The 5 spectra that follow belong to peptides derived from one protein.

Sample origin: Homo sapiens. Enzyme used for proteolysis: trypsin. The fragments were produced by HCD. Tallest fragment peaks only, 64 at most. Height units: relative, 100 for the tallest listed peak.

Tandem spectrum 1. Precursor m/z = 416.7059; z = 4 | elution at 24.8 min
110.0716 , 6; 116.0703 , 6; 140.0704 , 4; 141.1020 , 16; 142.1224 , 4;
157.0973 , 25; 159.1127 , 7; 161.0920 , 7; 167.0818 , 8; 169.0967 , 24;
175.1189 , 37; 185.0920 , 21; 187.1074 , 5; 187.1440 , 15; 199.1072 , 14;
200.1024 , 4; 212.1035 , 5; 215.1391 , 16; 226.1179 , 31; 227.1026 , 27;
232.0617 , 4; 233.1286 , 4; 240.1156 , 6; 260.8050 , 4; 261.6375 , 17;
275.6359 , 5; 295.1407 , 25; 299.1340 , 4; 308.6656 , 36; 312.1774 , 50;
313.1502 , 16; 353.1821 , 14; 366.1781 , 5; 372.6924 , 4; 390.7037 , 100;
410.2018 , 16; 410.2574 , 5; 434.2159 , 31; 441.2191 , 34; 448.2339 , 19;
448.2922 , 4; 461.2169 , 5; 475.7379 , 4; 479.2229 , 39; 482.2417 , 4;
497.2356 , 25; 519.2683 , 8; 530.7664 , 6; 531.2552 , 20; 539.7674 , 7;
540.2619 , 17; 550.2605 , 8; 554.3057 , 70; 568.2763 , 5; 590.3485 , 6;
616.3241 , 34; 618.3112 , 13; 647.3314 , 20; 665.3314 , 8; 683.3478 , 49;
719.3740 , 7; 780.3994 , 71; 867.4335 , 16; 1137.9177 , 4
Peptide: PSPAGSAQTSPELEHR [almost certain, 99%]
Peaks accounted for:
110.0716 , 6 immonium H; 116.0703 , 6 none; 140.0704 , 4 none; 141.1020 , 16 internal PA-28; 142.1224 , 4 none;
157.0973 , 25 a2; 159.1127 , 7 none; 161.0920 , 7 none; 167.0818 , 8 b2-18; 169.0967 , 24 internal PA;
175.1189 , 37 y1; 185.0920 , 21 b2; 187.1074 , 5 none; 187.1440 , 15 none; 199.1072 , 14 internal PE-28;
200.1024 , 4 internal AQ; 212.1035 , 5 none; 215.1391 , 16 none; 226.1179 , 31 internal PAG; 227.1026 , 27 internal PE;
232.0617 , 4 none; 233.1286 , 4 none; 240.1156 , 6 none; 260.8050 , 4 y6^3+; 261.6375 , 17 none;
275.6359 , 5 none; 295.1407 , 25 none; 299.1340 , 4 none; 308.6656 , 36 none; 312.1774 , 50 y2;
313.1502 , 16 internal SPAG; 353.1821 , 14 b4; 366.1781 , 5 none; 372.6924 , 4 none; 390.7037 , 100 y6^2+;
410.2018 , 16 b5; 410.2574 , 5 none; 434.2159 , 31 y7^2+; 441.2191 , 34 y3; 448.2339 , 19 none;
448.2922 , 4 none; 461.2169 , 5 none; 475.7379 , 4 y8-18^2+; 479.2229 , 39 b6-18; 482.2417 , 4 none;
497.2356 , 25 b6; 519.2683 , 8 none; 530.7664 , 6 none; 531.2552 , 20 none; 539.7674 , 7 y9-18^2+;
540.2619 , 17 y9-17^2+; 550.2605 , 8 b7-18; 554.3057 , 70 y4; 568.2763 , 5 b7; 590.3485 , 6 none;
616.3241 , 34 none; 618.3112 , 13 none; 647.3314 , 20 none; 665.3314 , 8 y5-18; 683.3478 , 49 y5;
719.3740 , 7 none; 780.3994 , 71 y6; 867.4335 , 16 y7; 1137.9177 , 4 none

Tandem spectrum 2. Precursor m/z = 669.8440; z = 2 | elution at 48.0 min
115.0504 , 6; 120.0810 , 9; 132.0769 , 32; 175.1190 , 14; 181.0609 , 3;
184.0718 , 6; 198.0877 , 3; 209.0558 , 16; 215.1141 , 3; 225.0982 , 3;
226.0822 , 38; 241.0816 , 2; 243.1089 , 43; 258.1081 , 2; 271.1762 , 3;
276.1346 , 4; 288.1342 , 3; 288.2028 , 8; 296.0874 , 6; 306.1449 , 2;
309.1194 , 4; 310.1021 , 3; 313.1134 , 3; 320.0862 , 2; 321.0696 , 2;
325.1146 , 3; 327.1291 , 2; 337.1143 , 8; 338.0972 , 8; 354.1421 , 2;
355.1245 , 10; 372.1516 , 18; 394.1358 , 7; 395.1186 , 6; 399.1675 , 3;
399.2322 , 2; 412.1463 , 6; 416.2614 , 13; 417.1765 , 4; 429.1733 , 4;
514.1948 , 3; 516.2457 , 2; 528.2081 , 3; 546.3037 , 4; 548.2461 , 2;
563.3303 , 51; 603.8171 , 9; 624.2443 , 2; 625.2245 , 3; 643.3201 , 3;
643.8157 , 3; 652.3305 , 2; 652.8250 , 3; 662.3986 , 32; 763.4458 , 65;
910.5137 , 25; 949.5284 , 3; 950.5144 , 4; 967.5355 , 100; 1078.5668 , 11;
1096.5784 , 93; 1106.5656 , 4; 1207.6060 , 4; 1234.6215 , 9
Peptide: NQEGFTVFQIR [almost certain, 99%]
Peaks accounted for:
115.0504 , 6 none; 120.0810 , 9 immonium F; 132.0769 , 32 none; 175.1190 , 14 y1; 181.0609 , 3 none;
184.0718 , 6 none; 198.0877 , 3 none; 209.0558 , 16 none; 215.1141 , 3 a2; 225.0982 , 3 b2-18;
226.0822 , 38 b2-17; 241.0816 , 2 none; 243.1089 , 43 b2; 258.1081 , 2 internal QE; 271.1762 , 3 y2-17;
276.1346 , 4 internal FQ; 288.1342 , 3 internal GFT-18; 288.2028 , 8 y2; 296.0874 , 6 none; 306.1449 , 2 internal GFT;
309.1194 , 4 none; 310.1021 , 3 none; 313.1134 , 3 none; 320.0862 , 2 none; 321.0696 , 2 none;
325.1146 , 3 none; 327.1291 , 2 none; 337.1143 , 8 none; 338.0972 , 8 none; 354.1421 , 2 b3-18;
355.1245 , 10 b3-17; 372.1516 , 18 b3; 394.1358 , 7 none; 395.1186 , 6 none; 399.1675 , 3 none;
399.2322 , 2 y3-17; 412.1463 , 6 b4-17; 416.2614 , 13 y3; 417.1765 , 4 none; 429.1733 , 4 b4;
514.1948 , 3 none; 516.2457 , 2 none; 528.2081 , 3 none; 546.3037 , 4 y4-17; 548.2461 , 2 none;
563.3303 , 51 y4; 603.8171 , 9 y10-18^2+; 624.2443 , 2 none; 625.2245 , 3 none; 643.3201 , 3 none;
643.8157 , 3 none; 652.3305 , 2 none; 652.8250 , 3 none; 662.3986 , 32 y5; 763.4458 , 65 y6;
910.5137 , 25 y7; 949.5284 , 3 y8-18; 950.5144 , 4 y8-17; 967.5355 , 100 y8; 1078.5668 , 11 y9-18;
1096.5784 , 93 y9; 1106.5656 , 4 none; 1207.6060 , 4 y10-17; 1234.6215 , 9 none

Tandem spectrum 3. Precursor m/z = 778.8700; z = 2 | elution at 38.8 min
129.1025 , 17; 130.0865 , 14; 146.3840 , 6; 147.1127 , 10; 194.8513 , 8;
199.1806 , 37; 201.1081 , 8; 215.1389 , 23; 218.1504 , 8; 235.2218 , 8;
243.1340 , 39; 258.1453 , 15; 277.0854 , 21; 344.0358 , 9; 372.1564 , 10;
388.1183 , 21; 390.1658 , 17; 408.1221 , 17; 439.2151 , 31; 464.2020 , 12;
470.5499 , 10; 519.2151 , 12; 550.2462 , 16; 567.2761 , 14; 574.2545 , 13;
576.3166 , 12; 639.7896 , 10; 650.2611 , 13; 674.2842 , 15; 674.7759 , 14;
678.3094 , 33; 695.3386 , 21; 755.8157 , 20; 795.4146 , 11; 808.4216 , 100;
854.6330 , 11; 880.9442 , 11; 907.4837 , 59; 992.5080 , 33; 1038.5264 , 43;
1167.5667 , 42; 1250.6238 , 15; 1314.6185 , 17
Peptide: LEM[+15.9949]EMVIQQYEK [almost certain, 99%]
Peaks accounted for:
129.1025 , 17 y1-18; 130.0865 , 14 y1-17; 146.3840 , 6 none; 147.1127 , 10 y1; 194.8513 , 8 none;
199.1806 , 37 none; 201.1081 , 8 none; 215.1389 , 23 a2; 218.1504 , 8 none; 235.2218 , 8 none;
243.1340 , 39 b2; 258.1453 , 15 y2-18; 277.0854 , 21 internal EM[+15.9949]; 344.0358 , 9 none; 372.1564 , 10 b3-18;
388.1183 , 21 none; 390.1658 , 17 b3; 408.1221 , 17 internal M[+15.9949]EM; 439.2151 , 31 y3; 464.2020 , 12 none;
470.5499 , 10 none; 519.2151 , 12 b4; 550.2462 , 16 y4-17; 567.2761 , 14 y4; 574.2545 , 13 none;
576.3166 , 12 none; 639.7896 , 10 none; 650.2611 , 13 b5; 674.2842 , 15 none; 674.7759 , 14 none;
678.3094 , 33 y5-17; 695.3386 , 21 y5; 755.8157 , 20 none; 795.4146 , 11 none; 808.4216 , 100 y6;
854.6330 , 11 none; 880.9442 , 11 none; 907.4837 , 59 y7; 992.5080 , 33 none; 1038.5264 , 43 y8;
1167.5667 , 42 y9; 1250.6238 , 15 none; 1314.6185 , 17 y10

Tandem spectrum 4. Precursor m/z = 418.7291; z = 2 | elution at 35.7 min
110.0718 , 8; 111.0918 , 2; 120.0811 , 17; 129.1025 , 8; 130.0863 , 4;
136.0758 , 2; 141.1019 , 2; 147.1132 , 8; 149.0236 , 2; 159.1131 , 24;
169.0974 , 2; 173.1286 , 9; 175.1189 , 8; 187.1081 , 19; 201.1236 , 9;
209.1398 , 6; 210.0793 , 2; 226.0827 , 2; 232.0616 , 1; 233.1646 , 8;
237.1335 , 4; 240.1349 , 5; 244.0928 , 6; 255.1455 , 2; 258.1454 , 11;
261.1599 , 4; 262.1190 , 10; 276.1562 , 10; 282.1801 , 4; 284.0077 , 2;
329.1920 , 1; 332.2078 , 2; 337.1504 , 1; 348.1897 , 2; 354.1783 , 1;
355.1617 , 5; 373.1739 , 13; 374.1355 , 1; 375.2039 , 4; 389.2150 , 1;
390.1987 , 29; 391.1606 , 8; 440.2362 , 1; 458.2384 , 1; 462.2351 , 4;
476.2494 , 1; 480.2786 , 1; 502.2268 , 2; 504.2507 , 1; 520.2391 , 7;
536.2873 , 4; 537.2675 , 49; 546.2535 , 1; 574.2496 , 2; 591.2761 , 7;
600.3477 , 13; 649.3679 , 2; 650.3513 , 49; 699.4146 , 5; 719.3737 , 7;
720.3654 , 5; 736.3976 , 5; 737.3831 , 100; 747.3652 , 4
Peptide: VSLFNQ[+0.9840]K [almost certain, 99%]
Peaks accounted for:
110.0718 , 8 none; 111.0918 , 2 none; 120.0811 , 17 immonium F; 129.1025 , 8 y1-18; 130.0863 , 4 y1-17;
136.0758 , 2 none; 141.1019 , 2 none; 147.1132 , 8 y1; 149.0236 , 2 none; 159.1131 , 24 a2;
169.0974 , 2 b2-18; 173.1286 , 9 internal SL-28; 175.1189 , 8 none; 187.1081 , 19 b2; 201.1236 , 9 internal SL;
209.1398 , 6 none; 210.0793 , 2 none; 226.0827 , 2 none; 232.0616 , 1 none; 233.1646 , 8 internal LF-28;
237.1335 , 4 none; 240.1349 , 5 none; 244.0928 , 6 internal NQ[+0.9840]; 255.1455 , 2 none; 258.1454 , 11 y2-18;
261.1599 , 4 internal LF; 262.1190 , 10 internal FN; 276.1562 , 10 y2; 282.1801 , 4 b3-18; 284.0077 , 2 none;
329.1920 , 1 none; 332.2078 , 2 none; 337.1504 , 1 none; 348.1897 , 2 internal SLF; 354.1783 , 1 none;
355.1617 , 5 none; 373.1739 , 13 y3-17; 374.1355 , 1 none; 375.2039 , 4 internal LFN; 389.2150 , 1 none;
390.1987 , 29 y3; 391.1606 , 8 internal FNQ[+0.9840]; 440.2362 , 1 none; 458.2384 , 1 none; 462.2351 , 4 internal SLFN;
476.2494 , 1 none; 480.2786 , 1 none; 502.2268 , 2 none; 504.2507 , 1 none; 520.2391 , 7 y4-17;
536.2873 , 4 none; 537.2675 , 49 y4; 546.2535 , 1 none; 574.2496 , 2 none; 591.2761 , 7 none;
600.3477 , 13 none; 649.3679 , 2 none; 650.3513 , 49 y5; 699.4146 , 5 none; 719.3737 , 7 y6-18;
720.3654 , 5 none; 736.3976 , 5 none; 737.3831 , 100 y6; 747.3652 , 4 none

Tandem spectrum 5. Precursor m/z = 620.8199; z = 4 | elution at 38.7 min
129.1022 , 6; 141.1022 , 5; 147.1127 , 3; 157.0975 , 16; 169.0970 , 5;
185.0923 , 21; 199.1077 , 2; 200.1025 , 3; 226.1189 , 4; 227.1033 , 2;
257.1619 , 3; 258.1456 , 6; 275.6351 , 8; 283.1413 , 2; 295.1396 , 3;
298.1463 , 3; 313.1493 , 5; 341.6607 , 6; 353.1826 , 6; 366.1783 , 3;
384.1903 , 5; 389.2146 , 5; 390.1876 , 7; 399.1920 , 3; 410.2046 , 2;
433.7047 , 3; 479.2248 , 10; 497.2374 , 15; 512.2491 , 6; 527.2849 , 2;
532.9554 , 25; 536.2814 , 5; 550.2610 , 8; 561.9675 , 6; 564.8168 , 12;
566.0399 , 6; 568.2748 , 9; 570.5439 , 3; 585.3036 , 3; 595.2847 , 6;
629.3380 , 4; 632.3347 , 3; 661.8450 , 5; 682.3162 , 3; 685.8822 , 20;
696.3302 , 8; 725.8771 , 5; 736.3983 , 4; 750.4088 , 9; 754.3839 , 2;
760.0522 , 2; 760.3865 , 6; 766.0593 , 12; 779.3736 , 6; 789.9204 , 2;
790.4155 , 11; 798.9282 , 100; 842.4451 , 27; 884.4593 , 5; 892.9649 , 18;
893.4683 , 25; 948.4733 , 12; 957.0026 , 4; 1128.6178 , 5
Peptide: PSPAGSAQTSPELEHRVSLFNQK [almost certain, 99%]
Peaks accounted for:
129.1022 , 6 y1-18; 141.1022 , 5 internal PA-28; 147.1127 , 3 y1; 157.0975 , 16 a2; 169.0970 , 5 internal PA;
185.0923 , 21 b2; 199.1077 , 2 internal PE-28; 200.1025 , 3 internal AQ; 226.1189 , 4 internal PAG; 227.1033 , 2 internal PE;
257.1619 , 3 y2-18; 258.1456 , 6 y2-17; 275.6351 , 8 none; 283.1413 , 2 none; 295.1396 , 3 none;
298.1463 , 3 none; 313.1493 , 5 internal SPAG; 341.6607 , 6 none; 353.1826 , 6 b4; 366.1783 , 3 none;
384.1903 , 5 internal PAGSA; 389.2146 , 5 y3; 390.1876 , 7 none; 399.1920 , 3 none; 410.2046 , 2 b5;
433.7047 , 3 none; 479.2248 , 10 b6-18; 497.2374 , 15 b6; 512.2491 , 6 internal PAGSAQ; 527.2849 , 2 none;
532.9554 , 25 y13^3+; 536.2814 , 5 y4; 550.2610 , 8 b7-18; 561.9675 , 6 y14^3+; 564.8168 , 12 y9^2+;
566.0399 , 6 none; 568.2748 , 9 b7; 570.5439 , 3 none; 585.3036 , 3 none; 595.2847 , 6 none;
629.3380 , 4 y10^2+; 632.3347 , 3 y5-17; 661.8450 , 5 none; 682.3162 , 3 none; 685.8822 , 20 y11^2+;
696.3302 , 8 b8; 725.8771 , 5 none; 736.3983 , 4 y6; 750.4088 , 9 y12^2+; 754.3839 , 2 none;
760.0522 , 2 none; 760.3865 , 6 none; 766.0593 , 12 y21^3+; 779.3736 , 6 b9-18; 789.9204 , 2 y13-18^2+;
790.4155 , 11 y13-17^2+; 798.9282 , 100 y13^2+; 842.4451 , 27 y14^2+; 884.4593 , 5 y15-17^2+; 892.9649 , 18 y15^2+;
893.4683 , 25 y15^2+ M+1; 948.4733 , 12 y16-17^2+; 957.0026 , 4 y16^2+; 1128.6178 , 5 y9

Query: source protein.
Transmembrane protein 266 (TMEM266, Q2M3C6).

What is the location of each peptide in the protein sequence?
LEMEMVIQQYEK (217-228), PSPAGSAQTSPELEHR (458-473), PSPAGSAQTSPELEHRVSLFNQK (458-480), VSLFNQK (474-480), NQEGFTVFQIR (481-491).

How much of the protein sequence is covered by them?
They cover 46 of 523 residues (9%).